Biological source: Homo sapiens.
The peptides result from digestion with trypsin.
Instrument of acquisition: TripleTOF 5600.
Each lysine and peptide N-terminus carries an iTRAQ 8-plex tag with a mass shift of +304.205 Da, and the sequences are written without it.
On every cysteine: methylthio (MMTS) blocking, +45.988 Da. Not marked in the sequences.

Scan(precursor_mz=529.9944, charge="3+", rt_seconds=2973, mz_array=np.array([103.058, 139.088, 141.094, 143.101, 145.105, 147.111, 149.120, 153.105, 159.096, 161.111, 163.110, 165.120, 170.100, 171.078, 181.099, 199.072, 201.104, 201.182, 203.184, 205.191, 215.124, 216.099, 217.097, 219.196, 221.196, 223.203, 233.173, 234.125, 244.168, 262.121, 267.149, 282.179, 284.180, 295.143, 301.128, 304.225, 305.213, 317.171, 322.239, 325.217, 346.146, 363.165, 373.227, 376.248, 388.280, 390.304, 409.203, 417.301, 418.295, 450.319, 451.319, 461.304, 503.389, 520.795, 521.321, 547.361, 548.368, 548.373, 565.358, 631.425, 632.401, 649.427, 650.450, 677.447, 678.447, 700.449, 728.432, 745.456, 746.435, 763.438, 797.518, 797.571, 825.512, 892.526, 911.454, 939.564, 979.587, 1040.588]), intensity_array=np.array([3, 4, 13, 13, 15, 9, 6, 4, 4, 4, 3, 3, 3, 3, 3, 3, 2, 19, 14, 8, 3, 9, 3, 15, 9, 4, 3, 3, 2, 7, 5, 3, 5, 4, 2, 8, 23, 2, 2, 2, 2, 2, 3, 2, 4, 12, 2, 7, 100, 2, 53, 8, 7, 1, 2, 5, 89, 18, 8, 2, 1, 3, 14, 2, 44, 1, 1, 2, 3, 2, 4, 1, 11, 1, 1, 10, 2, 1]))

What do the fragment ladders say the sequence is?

The neutral mass calculated from the precursor m/z 529.9944 and charge 3+ is 1586.961 Da.

y series, read from the C-terminus, beginning at water plus a proton (19.018):
y1 451.319: +432.301 = K(+304.21)
y2 548.373: +97.054 = P
y3 649.427: +101.054 = T
Step from the final y ion to the whole peptide (MH+): 938.54 = a gap (residues unknown)

b ions read from the N-terminal end; the starting point is a proton (1.007):
b1 418.295: +417.288 = L/I with the terminal +304.21
b3 678.447: +260.152 = a gap (could be F + L/I, in either order)
b4 825.512: +147.065 = F
b5 939.564: +114.052 = N
Step from the final b ion to the whole peptide (MH+ - H2O): 630.39 = a gap (residues unknown)

Combined: L[260.152 Da]FNTPK. These steps give only the mass of each gap. L is written for L/I.

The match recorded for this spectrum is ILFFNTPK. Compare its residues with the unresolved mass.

LF accounts for the 260.152 gap (calc. 260.152).
Whole peptide: calculated 1586.965 Da, measured 1586.961.

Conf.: almost certain, 98%
Explained peaks:
NT internal	216.099
FN-CO internal	234.125
FN internal	262.121
FF-CO internal	267.149
FF internal	295.143
tag ion	305.213
y3++	325.217
FNT internal	363.165
y4-H2O++	373.227
a1	390.304
b1	418.295
y1	451.319
a2	503.389
y6-NH3++	520.795
y2	548.373
y3-NH3	632.401
y3	649.427
a3	650.450
b3	678.447
y4-H2O	745.456
y4-NH3	746.435
b4	825.512
y5-H2O	892.526
b5	939.564
b6	1040.588